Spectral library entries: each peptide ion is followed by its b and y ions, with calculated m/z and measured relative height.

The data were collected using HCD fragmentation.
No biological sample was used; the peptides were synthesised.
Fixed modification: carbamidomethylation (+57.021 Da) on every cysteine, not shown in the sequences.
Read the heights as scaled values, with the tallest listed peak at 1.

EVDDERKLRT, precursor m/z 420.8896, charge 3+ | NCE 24
120.066/0.01 [y1];195.129/0.01 [y3(2+)];229.118/0.02 [b2];
259.176/0.01 [y4(2+)];276.167/0.01 [y2];337.227/0.10 [y5(2+)];
389.251/0.02 [y3];401.748/0.37 [y6(2+)];459.262/0.22 [y7(2+)];
516.775/1.00 [y8(2+)];566.309/0.08 [y9(2+)];571.302/0.03 [b9(2+)]

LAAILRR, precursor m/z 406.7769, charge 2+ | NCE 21
175.119/1.00 [y1];185.128/0.57 [b2];256.166/0.37 [b3];
279.198/0.11 [y4(2+)];314.716/0.56 [y5(2+)];331.220/0.14 [y2];
350.235/0.43 [y6(2+)];369.250/0.13 [b4];444.304/0.34 [y3];
557.388/0.16 [y4];628.425/0.43 [y5];638.435/0.96 [b6];
699.462/0.17 [y6]

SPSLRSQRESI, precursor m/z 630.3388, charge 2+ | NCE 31
185.092/0.52 [b2];219.134/0.21 [y2];456.754/0.68 [b8(2+)];
521.275/0.84 [b9(2+)];541.309/0.48 [b5];564.791/1.00 [b10(2+)];
586.823/0.30 [y10(2+)];632.336/0.24 [y5];719.368/0.81 [y6]

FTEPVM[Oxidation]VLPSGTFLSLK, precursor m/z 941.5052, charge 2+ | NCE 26
147.113/0.02 [y1];249.123/0.03 [b2];260.197/0.02 [y2];
347.229/0.06 [y3];378.166/0.03 [b3];460.313/0.01 [y4];
475.219/0.02 [b4];574.287/0.05 [b5];607.381/0.01 [y5];
654.865/0.03 [y12(2+)];704.399/0.01 [y13(2+)];721.323/0.05 [b6];
752.926/1.00 [y14(2+)];765.451/0.02 [y7];817.447/0.15 [y15(2+)];
820.391/0.10 [b7];852.483/0.02 [y8];867.971/0.01 [y16(2+)];
933.475/0.14 [b8];949.535/0.91 [y9];1062.619/0.31 [y10];
1161.688/0.14 [y11];1308.723/0.10 [y12];1407.792/0.03 [y13];
1504.844/0.07 [y14]

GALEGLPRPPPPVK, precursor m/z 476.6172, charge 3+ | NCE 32
129.066/0.16 [b2];147.113/0.31 [y1];242.150/0.15 [b3];
246.181/0.01 [y2];343.234/0.05 [y3];371.193/0.01 [b4];
395.750/0.01 [y7(2+)];440.287/0.10 [y4];444.277/0.46 [y8(2+)];
446.256/0.01 [b9(2+)];494.782/0.01 [b10(2+)];500.819/0.06 [y9(2+)];
529.329/0.98 [y10(2+)];537.340/0.03 [y5];593.851/1.00 [y11(2+)];
634.392/0.14 [y6];650.393/0.39 [y12(2+)];790.493/0.02 [y7];
887.546/0.35 [y8];1000.630/0.01 [y9];1057.652/0.05 [y10];
1186.694/0.01 [y11]

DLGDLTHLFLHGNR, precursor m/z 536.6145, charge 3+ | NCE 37
175.119/0.15 [y1];229.118/0.26 [b2];242.125/0.14 [y4(2+)];
286.140/0.15 [b3];289.162/0.03 [y2];298.667/0.02 [y5(2+)];
346.183/0.33 [y3];372.201/0.02 [y6(2+)];401.167/0.03 [b4];
428.743/0.06 [y7(2+)];483.242/0.48 [y4];497.272/0.41 [y8(2+)];
547.796/0.19 [y9(2+)];596.326/0.38 [y5];604.338/0.10 [y10(2+)];
660.341/0.02 [b12(2+)];661.852/0.06 [y11(2+)];690.363/0.39 [y12(2+)];
743.395/1.00 [y6];856.479/0.77 [y7];865.441/0.02 [b8];
993.538/0.31 [y8];1012.510/0.02 [b9];1094.585/0.11 [y9]

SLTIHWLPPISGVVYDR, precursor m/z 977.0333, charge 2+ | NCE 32
175.119/0.09 [y1];201.123/0.03 [b2];302.171/0.09 [b3];
415.255/0.02 [b4];453.209/0.01 [y3];551.798/0.03 [y10(2+)];
552.314/0.25 [b5];708.367/0.01 [y6];738.393/0.27 [b6];
769.909/0.05 [y13(2+)];795.400/0.03 [y7];851.477/0.21 [b7];
908.484/0.01 [y8];948.530/0.01 [b8];1005.536/0.06 [y9];
1102.589/1.00 [y10];1215.673/0.28 [y11];1401.753/0.20 [y12];
1538.811/0.06 [y13]

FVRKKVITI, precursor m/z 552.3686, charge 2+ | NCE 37
132.102/0.32 [y1];233.150/1.00 [y2];379.755/0.37 [b6(2+)];
436.297/0.59 [b7(2+)];486.821/0.36 [b8(2+)];659.435/0.54 [b5];
758.504/0.91 [b6];871.588/0.43 [b7]

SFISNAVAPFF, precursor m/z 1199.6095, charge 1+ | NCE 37
166.086/0.30 [y1];235.108/1.00 [b2];313.155/0.64 [y2];
348.192/0.36 [b3];410.207/0.48 [y3];435.224/0.15 [b4];
481.245/0.08 [y4];620.304/0.49 [b6]

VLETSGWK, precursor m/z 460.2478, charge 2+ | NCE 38
147.113/1.00 [y1];213.160/0.29 [b2];333.192/0.31 [y2];
354.172/0.13 [y6(2+)];390.214/0.30 [y3];477.246/0.44 [y4];
578.293/0.52 [y5];707.336/0.83 [y6];820.420/0.50 [y7]

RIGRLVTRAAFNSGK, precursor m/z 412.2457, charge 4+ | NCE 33
147.113/0.73 [y1];204.134/0.23 [y2];242.161/0.23 [b4(2+)];
270.192/0.03 [b2];276.642/0.22 [y5(2+)];291.166/0.13 [y3];
298.703/0.02 [b5(2+)];318.210/0.15 [b8(3+)];327.214/0.05 [b3];
341.889/0.03 [b9(3+)];348.237/0.07 [b6(2+)];365.568/0.15 [b10(3+)];
398.761/0.04 [b7(2+)];405.209/0.09 [y4];414.591/0.35 [b11(3+)];
452.605/1.00 [b12(3+)];459.597/0.05 [y13(3+)];481.616/0.58 [b13(3+)];
497.291/0.08 [y14(3+)];500.623/0.96 [b14(3+)];512.330/0.05 [b9(2+)];
525.788/0.06 [y10(2+)];547.849/0.03 [b10(2+)];552.278/0.08 [y5];
582.330/0.06 [y11(2+)];621.383/0.06 [b11(2+)];623.315/0.02 [y6];
678.405/0.14 [b12(2+)];694.352/0.02 [y7]